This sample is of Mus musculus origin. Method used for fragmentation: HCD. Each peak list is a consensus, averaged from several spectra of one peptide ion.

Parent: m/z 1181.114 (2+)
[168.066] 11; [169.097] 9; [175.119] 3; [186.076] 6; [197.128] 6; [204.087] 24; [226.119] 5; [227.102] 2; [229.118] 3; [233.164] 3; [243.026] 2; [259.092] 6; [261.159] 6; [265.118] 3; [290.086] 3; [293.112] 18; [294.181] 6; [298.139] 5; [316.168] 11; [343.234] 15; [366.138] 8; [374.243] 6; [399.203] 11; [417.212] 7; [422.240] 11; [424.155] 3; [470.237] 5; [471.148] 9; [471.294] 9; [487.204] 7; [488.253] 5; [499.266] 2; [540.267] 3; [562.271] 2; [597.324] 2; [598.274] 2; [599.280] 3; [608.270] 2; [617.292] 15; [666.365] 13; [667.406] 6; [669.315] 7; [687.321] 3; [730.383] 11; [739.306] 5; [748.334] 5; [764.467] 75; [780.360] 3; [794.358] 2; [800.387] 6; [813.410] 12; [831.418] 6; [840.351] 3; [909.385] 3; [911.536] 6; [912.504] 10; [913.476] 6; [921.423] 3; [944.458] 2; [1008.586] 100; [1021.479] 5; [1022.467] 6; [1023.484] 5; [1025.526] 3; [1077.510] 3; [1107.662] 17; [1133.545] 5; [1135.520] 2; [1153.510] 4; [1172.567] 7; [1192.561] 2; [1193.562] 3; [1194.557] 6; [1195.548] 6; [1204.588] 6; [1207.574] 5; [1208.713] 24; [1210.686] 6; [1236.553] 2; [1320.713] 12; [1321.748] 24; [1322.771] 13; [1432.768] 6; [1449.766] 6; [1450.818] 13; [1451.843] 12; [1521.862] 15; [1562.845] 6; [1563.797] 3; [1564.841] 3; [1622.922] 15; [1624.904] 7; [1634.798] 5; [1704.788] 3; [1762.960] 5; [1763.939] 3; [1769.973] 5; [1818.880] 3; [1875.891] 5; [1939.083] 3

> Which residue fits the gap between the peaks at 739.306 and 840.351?
The difference is 101.045, which corresponds to threonine (T), residue mass 101.048.

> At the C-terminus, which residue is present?
Lysine (K)

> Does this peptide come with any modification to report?
None.

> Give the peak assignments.
ion	m/z
y3	343.234
y5	471.294
y7	667.406
y8	764.467
y9	911.536
y10	1008.586
y11	1107.662
y12	1208.713
y13	1321.748
y14	1450.818
y15	1521.862
y16	1622.922
y17	1769.973
b2	293.112
b3	424.155
b6	739.306
b7	840.351
b10	1153.510
y14-H2O	1432.768
y18-NH3++	912.504
b10-H2O	1135.520
b11-H2O	1236.553
a2	265.118
prec-NH3++	1172.567
int PA	169.097
int VP	197.128
int GAP	226.119
int PPV	294.181
int PAF	316.168
int PAFT	417.212
int PPVGA	422.240
int PAFTA	488.253
int PAFTAE	617.292
y13 13C	1322.771
y14 13C	1451.843

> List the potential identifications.
YEMPAFTAELTVPFPPVGAPVK
Certainty: secure